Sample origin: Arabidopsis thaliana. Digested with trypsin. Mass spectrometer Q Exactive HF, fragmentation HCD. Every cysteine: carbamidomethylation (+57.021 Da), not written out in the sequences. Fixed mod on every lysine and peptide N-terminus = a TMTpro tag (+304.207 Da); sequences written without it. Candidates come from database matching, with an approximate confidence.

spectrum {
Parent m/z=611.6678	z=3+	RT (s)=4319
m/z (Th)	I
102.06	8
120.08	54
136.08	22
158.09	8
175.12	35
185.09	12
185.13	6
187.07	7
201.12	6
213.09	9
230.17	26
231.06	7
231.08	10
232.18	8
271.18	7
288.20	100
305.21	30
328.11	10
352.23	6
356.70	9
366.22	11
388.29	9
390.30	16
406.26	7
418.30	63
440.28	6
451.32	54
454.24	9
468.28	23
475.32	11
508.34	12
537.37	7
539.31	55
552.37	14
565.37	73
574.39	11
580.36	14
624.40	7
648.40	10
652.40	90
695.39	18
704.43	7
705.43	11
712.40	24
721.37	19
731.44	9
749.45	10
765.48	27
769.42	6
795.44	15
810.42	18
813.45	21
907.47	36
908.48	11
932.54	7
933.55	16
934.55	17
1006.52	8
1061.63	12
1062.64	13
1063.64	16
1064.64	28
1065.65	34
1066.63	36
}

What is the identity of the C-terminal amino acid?
K (lysine).

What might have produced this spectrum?
LFM(ox)TLPDDEK (prob. 99%)

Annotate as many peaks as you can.
mz,ion
451.32,y1
580.36,y2
695.39,y3
810.42,y4
907.47,y5
454.24,y5(2+)
418.30,b1
565.37,b2
712.40,b3
813.45,b4
648.40,b3-CH4SO
749.45,b4-CH4SO
795.44,b4-H2O
390.30,a1
537.37,a2
328.11,internal PDD
102.06,imm. E
120.08,imm. F
305.21,cleaved tag

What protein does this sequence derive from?
Oil body-associated protein 1A (OBAP1A, Q9ZVY7), residues 100 to 109.